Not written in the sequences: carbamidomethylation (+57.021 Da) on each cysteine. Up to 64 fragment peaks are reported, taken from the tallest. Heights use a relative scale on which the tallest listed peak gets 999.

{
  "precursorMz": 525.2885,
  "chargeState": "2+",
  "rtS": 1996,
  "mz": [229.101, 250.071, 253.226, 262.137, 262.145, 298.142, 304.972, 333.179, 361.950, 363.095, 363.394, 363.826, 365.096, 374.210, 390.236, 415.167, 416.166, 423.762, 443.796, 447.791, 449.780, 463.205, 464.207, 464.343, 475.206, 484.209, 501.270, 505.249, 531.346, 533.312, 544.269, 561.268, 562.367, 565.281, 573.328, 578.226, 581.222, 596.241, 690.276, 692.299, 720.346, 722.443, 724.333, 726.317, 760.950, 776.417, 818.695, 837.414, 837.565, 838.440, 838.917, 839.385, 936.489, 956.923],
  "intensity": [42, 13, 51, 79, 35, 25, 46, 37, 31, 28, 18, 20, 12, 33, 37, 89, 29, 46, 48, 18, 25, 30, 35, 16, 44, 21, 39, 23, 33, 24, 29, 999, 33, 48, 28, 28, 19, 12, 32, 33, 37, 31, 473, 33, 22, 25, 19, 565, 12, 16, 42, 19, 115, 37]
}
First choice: LVLYPMADK
Assignment confidence: almost certain
Precursor error: -0.2 ppm; Share of listed intensity explained: 62%; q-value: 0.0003; Species: Caulobacter vibrioides
Interpreted peaks: y2 at 262.137 | y3 at 333.179 | y5 at 561.268 | y6 at 724.333 | y7 at 837.414 | y8 at 936.489 | internal PM at 229.101 | internal LYPM at 505.249

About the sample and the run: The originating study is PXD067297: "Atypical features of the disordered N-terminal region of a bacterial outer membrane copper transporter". This sample is of Caulobacter vibrioides NA1000 origin. Sample conditions: strain: NA1000; medium: PYE. Protein cleavage by trypsin. MS instrument: timsTOF Pro.